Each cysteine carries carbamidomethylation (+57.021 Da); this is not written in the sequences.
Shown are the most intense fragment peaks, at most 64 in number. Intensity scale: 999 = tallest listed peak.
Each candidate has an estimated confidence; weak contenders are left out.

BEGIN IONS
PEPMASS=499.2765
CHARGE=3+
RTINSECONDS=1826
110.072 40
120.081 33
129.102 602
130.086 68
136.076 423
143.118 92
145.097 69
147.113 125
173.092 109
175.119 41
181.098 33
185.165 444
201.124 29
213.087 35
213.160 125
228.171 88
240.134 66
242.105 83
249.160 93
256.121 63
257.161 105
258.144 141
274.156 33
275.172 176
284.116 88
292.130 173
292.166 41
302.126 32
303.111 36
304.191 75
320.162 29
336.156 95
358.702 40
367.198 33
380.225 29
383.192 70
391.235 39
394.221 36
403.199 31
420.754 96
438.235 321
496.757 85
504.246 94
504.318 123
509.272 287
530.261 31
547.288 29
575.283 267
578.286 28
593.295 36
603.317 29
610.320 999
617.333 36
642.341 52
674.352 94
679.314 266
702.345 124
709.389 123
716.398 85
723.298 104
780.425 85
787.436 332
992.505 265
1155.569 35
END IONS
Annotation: 129.10 (y1-H2O), 130.09 (y1-NH3), 136.08 (Y immonium), 145.10 (internal-TA-CO), 147.11 (y1), 173.09 (internal-TA), 185.17 (a2), 201.12 (internal-VT), 213.09 (internal-PD), 213.16 (b2), 228.17 (internal-VK), 257.16 (y2-H2O), 258.14 (y2-NH3), 275.17 (y2), 292.13 (internal-YQ), 292.17 (internal-KY), 336.16 (internal-TAY), 358.70 (b6^2+), 383.19 (internal-PDAV), 391.24 (internal-VKY), 394.22 (b7^2+), 438.24 (y3), 496.76 (y9^2+), 504.25 (internal-KYPD), 504.32 (b4), 509.27 (y4), 578.29 (y10^2+), 593.30 (y5-NH3), 610.32 (y5), 642.34 (y11^2+), 709.39 (y6), 716.40 (b6), 780.43 (y7), 787.44 (b7), 992.51 (y9), 1155.57 (y10)
Potential peptides:
* LVKYPDAVTAYQK (0.99)
Chemical formula: C70H110N16O20; Precursor error: -0.4 ppm; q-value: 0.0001; Protein's organism: Synechocystis sp.; Order not fixed by the main ion series: L1-V2, P5-D6

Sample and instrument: The origin of the sample is Synechocystis sp. PCC 6803 substr. GT-I. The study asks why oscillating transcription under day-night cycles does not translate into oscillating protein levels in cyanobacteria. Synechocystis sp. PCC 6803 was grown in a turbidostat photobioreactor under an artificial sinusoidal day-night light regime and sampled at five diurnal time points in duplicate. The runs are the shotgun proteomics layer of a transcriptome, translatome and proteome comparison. Conditions of this sample: strain: PCC 6803 substrain GT-I; material: cells; medium: BG-11; setting: turbidostat photobioreactor, artificial day-night light regime, 7% CO2. The protein sample was treated with trypsin for digestion. MS/MS on Q Exactive HF, fragmentation by HCD.